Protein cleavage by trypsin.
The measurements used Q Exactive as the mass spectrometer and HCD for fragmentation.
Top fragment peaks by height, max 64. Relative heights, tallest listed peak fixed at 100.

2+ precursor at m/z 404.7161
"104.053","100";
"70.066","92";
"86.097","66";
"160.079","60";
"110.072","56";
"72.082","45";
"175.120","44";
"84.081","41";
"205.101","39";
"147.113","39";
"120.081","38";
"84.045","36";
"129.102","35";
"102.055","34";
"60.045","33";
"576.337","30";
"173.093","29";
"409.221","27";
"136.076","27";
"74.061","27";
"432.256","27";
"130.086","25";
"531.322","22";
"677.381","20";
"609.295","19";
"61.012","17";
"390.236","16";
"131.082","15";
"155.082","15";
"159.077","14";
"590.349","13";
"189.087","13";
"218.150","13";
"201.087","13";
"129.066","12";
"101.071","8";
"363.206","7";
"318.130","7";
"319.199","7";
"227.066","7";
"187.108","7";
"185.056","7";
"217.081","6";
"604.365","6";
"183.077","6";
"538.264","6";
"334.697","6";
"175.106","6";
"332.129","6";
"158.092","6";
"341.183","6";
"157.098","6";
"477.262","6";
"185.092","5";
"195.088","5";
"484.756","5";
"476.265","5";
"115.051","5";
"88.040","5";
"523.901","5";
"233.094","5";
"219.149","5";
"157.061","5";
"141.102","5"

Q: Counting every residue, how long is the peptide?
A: A total of 8 residues.

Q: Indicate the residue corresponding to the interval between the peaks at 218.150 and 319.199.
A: Delta = 101.049; match: threonine (T) (residue mass 101.048).

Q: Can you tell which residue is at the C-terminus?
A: Lysine, K.

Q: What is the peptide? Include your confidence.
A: {"MTSVATAK": 0.99}

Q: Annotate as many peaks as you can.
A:
  147.113 y1
  218.150 y2
  319.199 y3
  390.236 y4
  576.337 y6
  677.381 y7
  233.094 b2
  129.102 y1-H2O
  130.086 y1-NH3
  187.108 y4-NH3++
  205.101 a2
  60.045 immonium S
  72.082 immonium V
  74.061 immonium T
  84.081 immonium K-NH3
  104.053 immonium M

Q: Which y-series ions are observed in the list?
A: y1, y2, y3, y4, y6 and y7.

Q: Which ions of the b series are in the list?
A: b2.

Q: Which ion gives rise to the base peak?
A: The peak at m/z 104.053 is assigned to immonium M, which represents the immonium ion of methionine.

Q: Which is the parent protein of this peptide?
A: Low-density lipoprotein receptor-related protein 6 (Lrp6, O88572), residues 1547 to 1554.